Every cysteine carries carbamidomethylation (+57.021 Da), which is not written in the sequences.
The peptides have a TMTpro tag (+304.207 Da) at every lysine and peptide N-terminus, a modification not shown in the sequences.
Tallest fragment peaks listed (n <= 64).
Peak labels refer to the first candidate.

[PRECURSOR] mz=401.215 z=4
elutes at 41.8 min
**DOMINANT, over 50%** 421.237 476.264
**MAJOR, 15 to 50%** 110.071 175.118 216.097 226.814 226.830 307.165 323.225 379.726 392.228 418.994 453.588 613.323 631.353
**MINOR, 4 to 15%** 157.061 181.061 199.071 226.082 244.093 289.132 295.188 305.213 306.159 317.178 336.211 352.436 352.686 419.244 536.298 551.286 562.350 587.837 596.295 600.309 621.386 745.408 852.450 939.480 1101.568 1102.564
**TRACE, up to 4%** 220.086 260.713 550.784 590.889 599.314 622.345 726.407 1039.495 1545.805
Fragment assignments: 175.118 y_1, 306.159 y_2, 419.244 y_3, 476.264 y_4, 613.323 y_5, 307.165 y_5(2+), 726.407 y_6, 289.132 y_2-17, 596.295 y_5-17, 852.450 y_8-18, 939.480 y_9-18, 110.071 imm H, 305.213 whole tag
Assignment: NEPSGSLHGLMR (confidence 99%)
Elemental formula: C61[13C]7H113N19[15N]2O21S | Bonds covered: 6 of 11 | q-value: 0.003

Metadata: Enzyme used for proteolysis: trypsin. Measurements were performed with Orbitrap Fusion Lumos as the instrument.